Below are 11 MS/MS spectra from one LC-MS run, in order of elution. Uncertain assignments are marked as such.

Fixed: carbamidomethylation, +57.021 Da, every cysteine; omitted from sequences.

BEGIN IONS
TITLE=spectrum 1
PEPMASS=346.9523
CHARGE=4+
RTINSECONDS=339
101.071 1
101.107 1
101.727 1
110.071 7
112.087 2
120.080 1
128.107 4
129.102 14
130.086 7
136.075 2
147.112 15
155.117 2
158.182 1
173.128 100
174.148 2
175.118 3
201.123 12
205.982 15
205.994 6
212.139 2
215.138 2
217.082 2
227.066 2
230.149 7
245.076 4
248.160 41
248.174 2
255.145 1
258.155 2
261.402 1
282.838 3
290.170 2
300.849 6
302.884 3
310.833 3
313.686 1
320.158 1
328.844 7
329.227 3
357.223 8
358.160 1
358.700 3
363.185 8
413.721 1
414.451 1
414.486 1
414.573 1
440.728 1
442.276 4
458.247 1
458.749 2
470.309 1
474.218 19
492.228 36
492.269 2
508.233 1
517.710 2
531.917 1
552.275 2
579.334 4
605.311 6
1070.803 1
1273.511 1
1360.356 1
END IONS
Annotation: y1 +R = 175.12, y4 +VAP = 442.28, y5 +H = 579.33, y5²⁺ = 290.17, y6²⁺ +H = 358.70, y8²⁺ +AQ = 458.25, b2 +RT = 258.16, b3 +V = 357.22, b4 +I = 470.31, y2-NH3 = 255.15, a3 = 329.23, imm. Q = 101.07, imm. H = 110.07, imm. R-NH3 = 112.09
Putative peptide: RTVIAQHHVAPR (highly likely)
Mods: none; Intensity explained: 11%; Protein's organism: Mus musculus

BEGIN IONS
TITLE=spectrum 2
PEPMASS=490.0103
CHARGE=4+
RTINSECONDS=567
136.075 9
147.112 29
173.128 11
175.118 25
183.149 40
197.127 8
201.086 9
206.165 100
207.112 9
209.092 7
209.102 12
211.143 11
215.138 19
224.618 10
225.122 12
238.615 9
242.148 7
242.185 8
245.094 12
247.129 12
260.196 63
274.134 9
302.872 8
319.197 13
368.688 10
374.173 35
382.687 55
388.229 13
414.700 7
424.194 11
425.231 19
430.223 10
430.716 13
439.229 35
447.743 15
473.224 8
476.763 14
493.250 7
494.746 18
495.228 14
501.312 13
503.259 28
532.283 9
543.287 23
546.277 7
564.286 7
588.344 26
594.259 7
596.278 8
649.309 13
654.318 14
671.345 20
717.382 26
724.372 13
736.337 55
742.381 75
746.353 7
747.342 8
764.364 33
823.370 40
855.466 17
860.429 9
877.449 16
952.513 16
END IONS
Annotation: y1 +K = 147.11, y3 +AT = 319.20, y5 +SH = 543.29, y6 +Q = 671.35, y7 +A = 742.38, y8 +L = 855.47, y9 +P = 952.51, y9²⁺ = 476.76, b4 = 493.25, b4²⁺ = 247.13, b5 +A = 564.29, b7 +AE = 764.36, b7²⁺ = 382.69, b8 +I = 877.45, b8²⁺ = 439.23, b9²⁺ +Q = 503.26, y6-NH3 = 654.32, y7-H2O = 724.37, y10-NH3²⁺ = 532.28, b4-NH3²⁺ = 238.62, b5-H2O = 546.28, b5-NH3²⁺ = 274.13, b7-H2O = 746.35, b7-NH3 = 747.34, b7-NH3²⁺ = 374.17, b8-NH3 = 860.43, b8-H2O²⁺ = 430.22, b8-NH3²⁺ = 430.72, b9-NH3²⁺ = 494.75, internal PL-CO = 183.15, internal AE = 201.09, internal HA = 209.10, internal PL = 211.14, internal IQ = 242.15, internal AQSH = 424.19
Putative peptide: (+42.01)-KGQHAAEIQPLAQSHATK (more likely than not) or K(+42.01)GQHAAEIQPLAQSHATK (less likely)
Protein's organism: Mus musculus

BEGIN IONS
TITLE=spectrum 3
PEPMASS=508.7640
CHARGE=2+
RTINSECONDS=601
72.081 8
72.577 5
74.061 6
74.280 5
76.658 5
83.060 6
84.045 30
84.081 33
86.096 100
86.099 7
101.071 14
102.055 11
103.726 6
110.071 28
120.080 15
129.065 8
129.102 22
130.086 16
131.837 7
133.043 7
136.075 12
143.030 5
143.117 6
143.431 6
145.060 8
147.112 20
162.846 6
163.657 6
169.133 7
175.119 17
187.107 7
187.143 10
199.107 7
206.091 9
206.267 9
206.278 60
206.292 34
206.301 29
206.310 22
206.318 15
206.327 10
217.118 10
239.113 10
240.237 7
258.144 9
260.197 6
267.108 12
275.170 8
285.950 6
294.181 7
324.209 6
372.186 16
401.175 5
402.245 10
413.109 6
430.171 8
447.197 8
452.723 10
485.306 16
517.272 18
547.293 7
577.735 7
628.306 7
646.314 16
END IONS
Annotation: y1 +K = 147.11, y2 +Q = 275.17, y4 +PI = 485.31, b2 +SG = 145.06, b3 +I = 258.14, b4 +N = 372.19, y1-H2O = 129.10, y1-NH3 = 130.09, y5-NH3 = 628.31, imm. Q-NH3 = 84.05, imm. K-NH3 = 84.08, imm. L/I = 86.10, imm. Q = 101.07, imm. C(cam) = 133.04
Putative peptide: SGINCPIQK (more likely than not)

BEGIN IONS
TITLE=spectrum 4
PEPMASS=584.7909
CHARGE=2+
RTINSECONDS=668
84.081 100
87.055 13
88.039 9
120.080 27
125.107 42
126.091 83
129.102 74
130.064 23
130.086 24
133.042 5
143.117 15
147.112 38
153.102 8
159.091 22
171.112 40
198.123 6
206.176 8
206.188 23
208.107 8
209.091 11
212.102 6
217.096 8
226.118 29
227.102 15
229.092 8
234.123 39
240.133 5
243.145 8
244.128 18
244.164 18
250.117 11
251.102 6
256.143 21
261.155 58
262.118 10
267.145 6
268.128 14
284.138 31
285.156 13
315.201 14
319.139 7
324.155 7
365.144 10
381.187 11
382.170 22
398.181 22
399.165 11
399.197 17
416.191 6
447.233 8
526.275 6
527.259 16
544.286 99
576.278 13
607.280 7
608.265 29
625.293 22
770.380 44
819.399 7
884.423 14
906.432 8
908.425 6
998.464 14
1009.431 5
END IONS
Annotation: y1 +K = 147.11, y2 +N = 261.16, y3 +W = 447.23, y4 +P = 544.29, y6 +PE = 770.38, y7 +N = 884.42, y8 +N = 998.46, b1 +(+42.01)-K = 171.11, b2 +N = 285.16, b3 +N = 399.20, b5 +PE = 625.29, b7 +PW = 908.43, y1-H2O = 129.10, y1-NH3 = 130.09, y2-H2O = 243.15, y2-NH3 = 244.13, y4-H2O = 526.28, y4-NH3 = 527.26, b2-H2O = 267.15, b2-NH3 = 268.13, b3-H2O = 381.19, b3-NH3 = 382.17, b5-H2O = 607.28, b5-NH3 = 608.27, a1 = 143.12, precursor-NH3²⁺ = 576.28, internal PE-H2O = 209.09, internal NP = 212.10, internal PE = 227.10, internal NN = 229.09, internal PW-CO = 256.14, internal PW = 284.14, internal PEP = 324.16, internal PWN = 398.18, imm. K-NH3 = 84.08, imm. N = 87.06, imm. W = 159.09
Putative peptide: (+42.01)-KNNPEPWNK (almost certain)
Mods: acetylation on the N-terminus; Intensity explained: 67%; Protein's organism: Mus musculus

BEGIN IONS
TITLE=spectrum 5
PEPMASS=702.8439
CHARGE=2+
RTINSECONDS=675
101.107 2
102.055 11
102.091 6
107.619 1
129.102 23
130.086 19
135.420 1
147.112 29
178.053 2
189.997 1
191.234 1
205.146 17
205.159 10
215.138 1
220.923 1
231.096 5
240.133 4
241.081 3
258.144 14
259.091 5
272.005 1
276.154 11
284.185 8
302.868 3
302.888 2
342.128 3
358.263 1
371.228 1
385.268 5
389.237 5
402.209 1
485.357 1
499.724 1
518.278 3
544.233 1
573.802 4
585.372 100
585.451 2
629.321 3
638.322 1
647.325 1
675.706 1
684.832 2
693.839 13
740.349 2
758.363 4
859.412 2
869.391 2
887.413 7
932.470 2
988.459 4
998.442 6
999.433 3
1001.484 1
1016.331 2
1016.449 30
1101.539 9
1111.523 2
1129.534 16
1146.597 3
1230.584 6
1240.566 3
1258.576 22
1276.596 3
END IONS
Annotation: y1 +K = 147.11, y2 +E = 276.15, y3 +L = 389.24, y4 +E = 518.28, y5 +E = 647.33, y7 +RE = 932.47, y9 +TL = 1146.60, y9²⁺ = 573.80, y10²⁺ +E = 638.32, b2 +EE = 259.09, b5 +TLR = 629.32, b6 +E = 758.36, b7 +E = 887.41, b8 +E = 1016.45, b9 +L = 1129.53, b10 +E = 1258.58, y1-H2O = 129.10, y1-NH3 = 130.09, y2-H2O = 258.14, y3-H2O = 371.23, b2-H2O = 241.08, b3-H2O = 342.13, b6-H2O = 740.35, b7-H2O = 869.39, b8-H2O = 998.44, b8-H2O²⁺ = 499.72, b9-H2O = 1111.52, b10-H2O = 1240.57, a1 = 102.06, a2 = 231.10, a7 = 859.41, a8 = 988.46, a9 = 1101.54, a10 = 1230.58, precursor-H2O²⁺ = 693.84, internal TL = 215.14, internal REEE = 544.23, imm. K = 101.11
Putative peptide: EETLREEELEK (almost certain)
Mods: none; Intensity explained: 61%; Protein's organism: Mus musculus

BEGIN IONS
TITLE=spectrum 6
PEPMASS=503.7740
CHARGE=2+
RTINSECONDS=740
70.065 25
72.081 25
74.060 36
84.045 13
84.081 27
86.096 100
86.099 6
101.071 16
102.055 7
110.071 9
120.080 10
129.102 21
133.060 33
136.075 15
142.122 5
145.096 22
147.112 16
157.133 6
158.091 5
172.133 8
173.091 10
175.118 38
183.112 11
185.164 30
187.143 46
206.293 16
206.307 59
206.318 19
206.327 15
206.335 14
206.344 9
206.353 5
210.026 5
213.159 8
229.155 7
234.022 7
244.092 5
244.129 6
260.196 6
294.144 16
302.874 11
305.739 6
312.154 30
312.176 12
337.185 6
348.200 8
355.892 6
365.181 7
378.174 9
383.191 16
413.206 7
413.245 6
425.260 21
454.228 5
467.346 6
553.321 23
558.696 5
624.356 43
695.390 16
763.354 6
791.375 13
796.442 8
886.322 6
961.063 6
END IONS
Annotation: y1 +R = 175.12, y2 +H = 312.18, y3 +L = 425.26, y4 +Q = 553.32, y5 +A = 624.36, y6 +A = 695.39, y6²⁺ = 348.20, y7 +T = 796.44, b3 +(-17.03)-QVT = 312.15, b4 +A = 383.19, b5 +A = 454.23, y1-NH3 = 158.09, b3-H2O = 294.14, b4-H2O = 365.18, a1 = 84.05, a2 = 183.11, internal TAA = 244.13, imm. V = 72.08, imm. T = 74.06, imm. L/I = 86.10, imm. Q = 101.07, imm. H = 110.07
Putative peptide: (-17.03)-QVTAAQLHR (almost certain)
Mods: cyclisation to pyroglutamate on the N-terminus; Intensity explained: 46%; Protein's organism: Mus musculus

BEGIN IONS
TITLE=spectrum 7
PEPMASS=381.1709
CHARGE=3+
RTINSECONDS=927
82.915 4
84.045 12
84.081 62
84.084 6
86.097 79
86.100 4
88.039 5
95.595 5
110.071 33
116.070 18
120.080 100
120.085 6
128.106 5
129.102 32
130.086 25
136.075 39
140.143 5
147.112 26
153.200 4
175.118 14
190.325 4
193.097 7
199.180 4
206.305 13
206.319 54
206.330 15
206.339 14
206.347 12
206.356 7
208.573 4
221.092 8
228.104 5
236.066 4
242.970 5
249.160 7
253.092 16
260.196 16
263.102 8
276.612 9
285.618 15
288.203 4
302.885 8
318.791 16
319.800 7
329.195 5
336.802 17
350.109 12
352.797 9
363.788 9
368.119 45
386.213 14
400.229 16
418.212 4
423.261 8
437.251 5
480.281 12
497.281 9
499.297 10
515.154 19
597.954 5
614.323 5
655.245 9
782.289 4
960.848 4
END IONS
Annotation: y1 +K = 147.11, y2 +I = 260.20, y3 +Y = 423.26, y4 +G = 480.28, b2 +DH = 253.09, b3 +D = 368.12, b4 +M(+15.99) = 515.15, y1-H2O = 129.10, y1-NH3 = 130.09, b3-H2O = 350.11, b6-CH4SO = 655.25, a1 = 88.04, internal GY-CO = 193.10, internal GY = 221.09, imm. K-NH3 = 84.08, imm. L/I = 86.10, imm. H = 110.07, imm. F = 120.08, imm. Y = 136.08
Putative peptide: DHDM(+15.99)FGYIK (almost certain)
Mods: oxidation on M4; Intensity explained: 57%; Protein's organism: Mus musculus

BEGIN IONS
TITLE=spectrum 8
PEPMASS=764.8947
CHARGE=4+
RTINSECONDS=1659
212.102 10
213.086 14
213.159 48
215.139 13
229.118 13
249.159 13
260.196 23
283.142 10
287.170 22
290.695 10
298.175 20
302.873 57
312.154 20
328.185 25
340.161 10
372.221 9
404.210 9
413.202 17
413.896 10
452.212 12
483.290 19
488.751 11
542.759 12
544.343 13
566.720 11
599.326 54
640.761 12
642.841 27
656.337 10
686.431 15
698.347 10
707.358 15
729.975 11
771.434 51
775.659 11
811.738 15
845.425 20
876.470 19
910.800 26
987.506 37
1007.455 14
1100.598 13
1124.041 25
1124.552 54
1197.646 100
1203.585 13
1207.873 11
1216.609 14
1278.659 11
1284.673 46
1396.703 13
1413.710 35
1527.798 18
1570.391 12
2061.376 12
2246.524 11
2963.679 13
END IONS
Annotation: y2 +LK = 260.20, y6 = 771.43, y8 +SE = 987.51, y9 +L = 1100.60, y10 +P = 1197.65, y10²⁺ = 599.33, y11 +S = 1284.67, y11²⁺ = 642.84, y12 +E = 1413.71, y12²⁺ = 707.36, y14²⁺ +YL = 845.43, y20²⁺ = 1124.04, y22²⁺ +GK = 1216.61, b2 +VI = 213.16, b3 +D = 328.19, y12-NH3 = 1396.70, y12-H2O²⁺ = 698.35, b13-H2O = 1278.66, internal DP = 213.09, internal ID = 229.12, internal TGK = 287.17, internal PVT = 298.18, internal DPV = 312.15, internal DPVT = 413.20, internal PVTGK = 483.29, y20²⁺ 13C = 1124.55
Putative peptide: VIDPVTGKPCAGTAYLESPLSEPREELK (highly likely)
Mods: only the fixed ones; Intensity explained: 63%; Protein's organism: Mus musculus

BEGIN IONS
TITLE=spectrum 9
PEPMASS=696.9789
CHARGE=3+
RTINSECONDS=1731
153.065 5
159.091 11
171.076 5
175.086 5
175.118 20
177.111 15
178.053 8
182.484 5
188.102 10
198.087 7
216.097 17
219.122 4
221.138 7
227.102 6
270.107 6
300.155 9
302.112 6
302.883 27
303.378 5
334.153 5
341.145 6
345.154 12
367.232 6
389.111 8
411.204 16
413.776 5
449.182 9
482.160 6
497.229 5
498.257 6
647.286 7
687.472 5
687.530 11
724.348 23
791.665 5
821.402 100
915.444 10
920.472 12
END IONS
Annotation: y1 +R = 175.12, y3 +WH = 498.26, y5 +PE = 724.35, y6 +P = 821.40, y6²⁺ = 411.20, y7 +V = 920.47, b2 +NT = 216.10, b2-H2O = 198.09, b3-H2O = 345.15, a2 = 188.10, internal PE = 227.10, internal WD = 302.11, internal FW = 334.15, internal FWD = 449.18, internal PPEWH = 647.29, imm. W = 159.09
Putative peptide: NTFWDVDGSM(+15.99)VPPEWHR (highly likely)
Mods: oxidation on M10; Intensity explained: 62%; Protein's organism: Mus musculus

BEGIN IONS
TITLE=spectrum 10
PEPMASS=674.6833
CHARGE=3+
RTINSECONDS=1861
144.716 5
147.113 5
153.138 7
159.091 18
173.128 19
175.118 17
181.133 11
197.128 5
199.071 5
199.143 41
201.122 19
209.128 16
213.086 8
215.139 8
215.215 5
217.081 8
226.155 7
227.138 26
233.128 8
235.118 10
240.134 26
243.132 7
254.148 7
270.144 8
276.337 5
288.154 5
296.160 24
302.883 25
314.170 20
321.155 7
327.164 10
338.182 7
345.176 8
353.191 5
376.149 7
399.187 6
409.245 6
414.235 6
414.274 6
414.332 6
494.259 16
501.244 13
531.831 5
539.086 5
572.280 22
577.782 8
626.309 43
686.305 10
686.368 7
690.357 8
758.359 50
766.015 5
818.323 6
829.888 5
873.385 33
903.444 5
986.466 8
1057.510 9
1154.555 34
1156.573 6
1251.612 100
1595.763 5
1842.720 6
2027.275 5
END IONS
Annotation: y1 +R = 175.12, y2 +Y = 338.18, y3 +Y = 501.24, y4 +A = 572.28, y5 +W = 758.36, y6 +D = 873.39, y7 +I = 986.47, y8 +A = 1057.51, y9 +P = 1154.56, y9²⁺ = 577.78, y10 +P = 1251.61, y10²⁺ = 626.31, y11²⁺ +K = 690.36, b2 +(+42.01)-LA = 227.14, b3 +S = 314.17, y2-NH3 = 321.16, b2-H2O = 209.13, b3-H2O = 296.16, b4-H2O = 409.25, a2 = 199.14, internal SL-CO = 173.13, internal SE-H2O = 199.07, internal SL = 201.12, internal SE = 217.08, internal KP = 226.16, internal SLS-H2O = 270.14, internal SLS = 288.15, internal SEK-H2O = 327.16, internal SEK = 345.18, internal PPAID = 494.26, imm. W = 159.09
Putative peptide: (+42.01)-LASLSEKPPAIDWAYYR (almost certain)
Mods: acetylation on the N-terminus; Intensity explained: 71%; Protein's organism: Mus musculus

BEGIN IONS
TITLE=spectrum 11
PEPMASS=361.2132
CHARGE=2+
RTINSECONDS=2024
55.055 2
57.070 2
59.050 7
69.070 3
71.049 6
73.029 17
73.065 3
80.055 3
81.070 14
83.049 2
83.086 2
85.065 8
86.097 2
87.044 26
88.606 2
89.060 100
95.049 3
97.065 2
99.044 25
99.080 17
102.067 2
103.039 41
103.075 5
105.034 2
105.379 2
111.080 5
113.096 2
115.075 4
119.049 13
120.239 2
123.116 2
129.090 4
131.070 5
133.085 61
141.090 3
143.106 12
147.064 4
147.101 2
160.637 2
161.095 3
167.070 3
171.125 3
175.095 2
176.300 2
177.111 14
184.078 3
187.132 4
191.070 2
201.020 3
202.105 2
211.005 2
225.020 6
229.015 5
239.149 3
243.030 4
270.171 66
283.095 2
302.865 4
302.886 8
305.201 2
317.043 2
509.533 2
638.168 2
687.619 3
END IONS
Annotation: nothing assigned
Putative peptide: not identified

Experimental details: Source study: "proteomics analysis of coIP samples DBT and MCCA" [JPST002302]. organism=Mus musculus. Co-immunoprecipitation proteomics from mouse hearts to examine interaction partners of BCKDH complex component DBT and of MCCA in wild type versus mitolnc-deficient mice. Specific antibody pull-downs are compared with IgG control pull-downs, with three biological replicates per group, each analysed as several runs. Sample conditions: treatment: anti-DBT antibody pull-down. The enzyme used for digestion was trypsin. The measurements used Q Exactive as the mass spectrometer and HCD for fragmentation.